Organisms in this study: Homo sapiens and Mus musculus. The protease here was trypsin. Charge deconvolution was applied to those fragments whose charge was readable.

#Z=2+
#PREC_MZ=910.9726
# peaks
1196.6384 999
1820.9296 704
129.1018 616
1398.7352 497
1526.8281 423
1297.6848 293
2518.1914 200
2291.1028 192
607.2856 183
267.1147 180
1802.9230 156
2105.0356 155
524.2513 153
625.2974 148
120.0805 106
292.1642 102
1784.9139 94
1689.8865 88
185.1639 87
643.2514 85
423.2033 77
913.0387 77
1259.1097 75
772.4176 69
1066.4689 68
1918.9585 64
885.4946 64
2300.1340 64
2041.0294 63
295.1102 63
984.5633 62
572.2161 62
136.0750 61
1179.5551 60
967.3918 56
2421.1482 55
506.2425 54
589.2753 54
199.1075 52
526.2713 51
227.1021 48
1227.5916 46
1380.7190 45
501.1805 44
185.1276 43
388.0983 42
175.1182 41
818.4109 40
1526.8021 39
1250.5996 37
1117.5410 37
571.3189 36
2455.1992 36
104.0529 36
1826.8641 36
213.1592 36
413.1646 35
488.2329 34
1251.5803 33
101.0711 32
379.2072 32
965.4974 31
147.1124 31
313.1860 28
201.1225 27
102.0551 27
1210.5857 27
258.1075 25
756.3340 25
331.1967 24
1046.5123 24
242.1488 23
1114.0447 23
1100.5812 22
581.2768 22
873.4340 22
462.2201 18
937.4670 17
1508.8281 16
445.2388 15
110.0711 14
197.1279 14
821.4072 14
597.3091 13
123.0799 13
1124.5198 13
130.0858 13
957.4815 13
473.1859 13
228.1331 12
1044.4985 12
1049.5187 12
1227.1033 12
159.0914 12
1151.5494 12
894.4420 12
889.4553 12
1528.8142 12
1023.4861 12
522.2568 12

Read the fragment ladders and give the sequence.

Precursor at m/z 910.9726 and 2+, hence neutral mass 1819.931 Da.

y ladder as read from the C-terminus, with water plus a proton (19.018) as the base:
y1 175.1182: +156.1004 = R
y3 379.2072: +204.0890 = possibly F + G
y4 526.2713: +147.0641 = F
y6 772.4176: +246.1463 = possibly F + V
y7 885.4946: +113.0770 = L/I
y8 984.5633: +99.0687 = V
y10 1196.6384: +212.0751 = possibly D + P
y11 1297.6848: +101.0464 = T
y12 1398.7352: +101.0504 = T
y13 1526.8281: +128.0929 = K
y14 1689.8865: +163.0584 = Y
What is left from the last y ion to MH+: 131.05 = M

b ions in order from the N-terminus, measured from a proton (1.007):
b2 295.1102: +294.1029 = possibly F + M(+15.99), or M + Y
b3 423.2033: +128.0931 = K
b4 524.2513: +101.0480 = T
b5 625.2974: +101.0461 = T
b? 1049.5187: +424.2213 = a gap (residues unknown)

That gives MYKTT[gap 212.0751]VL[gap 246.1463]F[gap 204.0890]R; these steps do not settle the rest. Leu and Ile weigh the same, so both are written L.

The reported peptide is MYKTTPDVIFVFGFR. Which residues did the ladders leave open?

PD accounts for the 212.0751 gap (calc. 212.080).
FV accounts for the 246.1463 gap (calc. 246.137).
GF accounts for the 204.0890 gap (calc. 204.090).
Whole peptide: calculated 1819.933 Da, measured 1819.931.

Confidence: 99%
Ion assignments:
m/z 104.0529: immonium M
m/z 120.0805: immonium F
m/z 136.0750: immonium Y
m/z 175.1182: y1+
m/z 185.1639: internal VI-CO
m/z 199.1075: internal TP
m/z 213.1592: internal VI
m/z 267.1147: a2+
m/z 292.1642: internal YK
m/z 295.1102: b2+
m/z 313.1860: internal KTT-H2O
m/z 331.1967: internal KTT
m/z 379.2072: y3+
m/z 423.2033: b3+
m/z 506.2425: b4-H2O+
m/z 524.2513: b4+
m/z 526.2713: y4+
m/z 607.2856: b5-H2O+
m/z 625.2974: b5+
m/z 772.4176: y6+
m/z 885.4946: y7+
m/z 984.5633: y8+
m/z 1049.5187: b9+
m/z 1196.6384: y10+
m/z 1297.6848: y11+
m/z 1380.7190: y12-H2O+
m/z 1398.7352: y12+
m/z 1508.8281: y13-H2O+
m/z 1526.8281: y13+
m/z 1689.8865: y14+
m/z 1820.9296: precursor+